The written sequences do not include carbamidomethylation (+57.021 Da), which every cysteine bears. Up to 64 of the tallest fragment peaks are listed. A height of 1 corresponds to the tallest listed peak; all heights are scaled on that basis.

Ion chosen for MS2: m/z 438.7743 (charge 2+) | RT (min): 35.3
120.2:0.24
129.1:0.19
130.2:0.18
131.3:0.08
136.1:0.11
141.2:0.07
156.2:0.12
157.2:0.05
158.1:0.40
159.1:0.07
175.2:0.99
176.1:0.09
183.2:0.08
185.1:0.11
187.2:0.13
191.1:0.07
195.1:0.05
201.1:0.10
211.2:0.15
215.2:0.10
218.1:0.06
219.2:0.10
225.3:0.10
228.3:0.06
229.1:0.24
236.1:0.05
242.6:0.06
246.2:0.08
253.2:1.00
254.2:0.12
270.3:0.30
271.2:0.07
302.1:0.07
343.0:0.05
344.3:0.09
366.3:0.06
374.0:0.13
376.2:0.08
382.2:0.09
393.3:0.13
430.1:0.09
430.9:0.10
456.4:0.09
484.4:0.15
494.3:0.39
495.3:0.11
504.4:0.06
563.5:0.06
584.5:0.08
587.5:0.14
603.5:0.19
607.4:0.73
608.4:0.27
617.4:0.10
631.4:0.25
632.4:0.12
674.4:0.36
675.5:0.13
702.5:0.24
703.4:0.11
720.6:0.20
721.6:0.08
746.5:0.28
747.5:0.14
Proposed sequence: LRITFAR
Estimated confidence: 99%
Other candidates: none
Modified residues: none
Mass error: -0.1 ppm
Share of listed intensity explained: 58%
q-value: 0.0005
Observed mass: 875.534 Da
Labelled peaks: 120.2 is immonium F, 158.1 is y1-NH3+, 175.2 is y1+, 228.3 is y2-H2O+, 246.2 is y2+, 253.2 is b2-NH3+, 270.3 is b2+, 366.3 is b3-NH3+, 376.2 is y3-NH3+, 393.3 is y3+, 430.1 is precursor-H2O++, 484.4 is b4+, 494.3 is y4+, 495.3 is y4+ 13C, 607.4 is y5+, 608.4 is y5+ 13C, 631.4 is b5+, 632.4 is b5+ 13C, 702.5 is b6+, 703.4 is b6+ 13C, 746.5 is y6-NH3+, 747.5 is y6-NH3+ 13C

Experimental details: Sample origin: Flavobacterium sp. 316. Experimental condition: strain: DSM2064 (UW101); treatment: phosphate replete; dose: 1.4 mM KH2PO4; medium: Minimal A medium with glucose. The protease here was trypsin. Analysis was carried out on Orbitrap Fusion ETD. Fragment masses are of low resolution, good to about 0.5 m/z.